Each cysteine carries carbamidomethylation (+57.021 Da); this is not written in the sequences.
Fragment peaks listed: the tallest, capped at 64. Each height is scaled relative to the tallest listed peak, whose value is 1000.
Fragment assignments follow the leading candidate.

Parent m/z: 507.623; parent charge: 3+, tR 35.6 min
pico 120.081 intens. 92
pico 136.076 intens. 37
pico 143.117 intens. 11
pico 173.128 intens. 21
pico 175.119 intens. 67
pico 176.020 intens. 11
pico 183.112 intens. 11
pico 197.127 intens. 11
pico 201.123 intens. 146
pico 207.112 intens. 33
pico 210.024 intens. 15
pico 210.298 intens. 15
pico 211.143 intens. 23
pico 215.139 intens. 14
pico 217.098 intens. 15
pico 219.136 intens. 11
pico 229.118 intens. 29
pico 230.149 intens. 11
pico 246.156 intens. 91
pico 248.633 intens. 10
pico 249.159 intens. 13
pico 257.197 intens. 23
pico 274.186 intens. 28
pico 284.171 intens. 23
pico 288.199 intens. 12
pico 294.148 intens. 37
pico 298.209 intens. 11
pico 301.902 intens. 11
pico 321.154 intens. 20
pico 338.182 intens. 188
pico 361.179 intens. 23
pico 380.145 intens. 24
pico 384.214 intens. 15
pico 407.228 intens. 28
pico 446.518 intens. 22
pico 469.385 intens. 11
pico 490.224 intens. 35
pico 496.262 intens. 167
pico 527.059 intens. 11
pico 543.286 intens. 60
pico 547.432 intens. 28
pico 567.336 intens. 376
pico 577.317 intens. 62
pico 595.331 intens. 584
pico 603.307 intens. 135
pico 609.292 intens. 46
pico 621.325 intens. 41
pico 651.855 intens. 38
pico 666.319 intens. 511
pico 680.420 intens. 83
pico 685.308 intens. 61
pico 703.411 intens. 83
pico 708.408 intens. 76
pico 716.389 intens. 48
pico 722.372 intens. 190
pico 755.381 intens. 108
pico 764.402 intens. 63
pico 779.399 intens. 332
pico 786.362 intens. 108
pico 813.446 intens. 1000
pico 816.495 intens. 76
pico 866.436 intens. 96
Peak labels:
175.12: y1
211.14: internal IP
246.16: y2
248.63: b4++
361.18: y3
407.23: y7++
490.22: y4
496.26: b4
567.34: a5
577.32: b5-H2O
595.33: b5
603.31: y5
680.42: a6
708.41: b6
716.39: y6
813.45: y7
Candidate: QRPNVIPIIEDAR (0.99)
Calculated mass: 1519.8471 Da; Share of listed intensity explained: 50%; Cleavages seen: 9 of 12; Organism: Chlamydomonas reinhardtii

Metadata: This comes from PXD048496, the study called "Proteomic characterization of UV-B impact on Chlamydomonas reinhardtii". organism=Chlamydomonas reinhardtii. The sample: material: cells, membrane-enriched pellet; treatment: control (UV-B blocked); time: 16 h; medium: High Salt Medium. For digestion, trypsin was used. These spectra were measured on Q Exactive HF.